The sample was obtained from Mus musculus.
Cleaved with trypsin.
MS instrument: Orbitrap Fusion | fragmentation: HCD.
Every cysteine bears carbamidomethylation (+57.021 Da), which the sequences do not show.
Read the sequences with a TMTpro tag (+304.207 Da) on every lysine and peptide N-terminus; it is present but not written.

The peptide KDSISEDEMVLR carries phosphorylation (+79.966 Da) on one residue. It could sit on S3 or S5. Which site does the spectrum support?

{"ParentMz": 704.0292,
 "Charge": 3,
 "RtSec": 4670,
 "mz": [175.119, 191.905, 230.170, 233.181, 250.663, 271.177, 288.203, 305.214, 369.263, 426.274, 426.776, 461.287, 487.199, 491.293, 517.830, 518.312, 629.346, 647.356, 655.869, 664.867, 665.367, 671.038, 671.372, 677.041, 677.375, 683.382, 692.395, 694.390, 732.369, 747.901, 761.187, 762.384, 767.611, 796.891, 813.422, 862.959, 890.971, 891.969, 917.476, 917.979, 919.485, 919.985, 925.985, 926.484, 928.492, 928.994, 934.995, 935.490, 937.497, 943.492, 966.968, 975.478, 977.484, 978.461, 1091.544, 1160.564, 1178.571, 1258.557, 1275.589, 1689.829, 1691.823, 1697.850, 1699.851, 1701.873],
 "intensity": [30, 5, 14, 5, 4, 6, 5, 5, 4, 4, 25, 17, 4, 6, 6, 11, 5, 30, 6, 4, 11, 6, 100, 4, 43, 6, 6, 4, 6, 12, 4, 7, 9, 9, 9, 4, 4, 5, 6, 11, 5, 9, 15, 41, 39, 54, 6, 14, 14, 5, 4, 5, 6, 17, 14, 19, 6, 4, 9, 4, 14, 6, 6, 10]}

Site assignment: S3 (KDS[+79.9663]ISEDEMVLR). ion(s): y8 at 978.461 and y9 at 1091.544 | fits: S3 | does not fit: S5.

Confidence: firm
Matched peaks:
y1: 175.119
y2-NH3: 271.177
y2: 288.203
cleaved tag: 305.214
b1++: 369.263
b2++: 426.776
b3-H3PO4++: 461.287
b4-H3PO4++: 517.830
y4: 518.312
y5-H2O: 629.346
y5: 647.356
precursor-H3PO4+++: 671.372
b7-H3PO4++: 683.382
b7++: 732.369
b8-H3PO4++: 747.901
y6: 762.384
b8++: 796.891
b9-H3PO4++: 813.422
b10-H3PO4++: 862.959
y8: 978.461
y9: 1091.544
y10-H3PO4: 1160.564
y11-H3PO4: 1275.589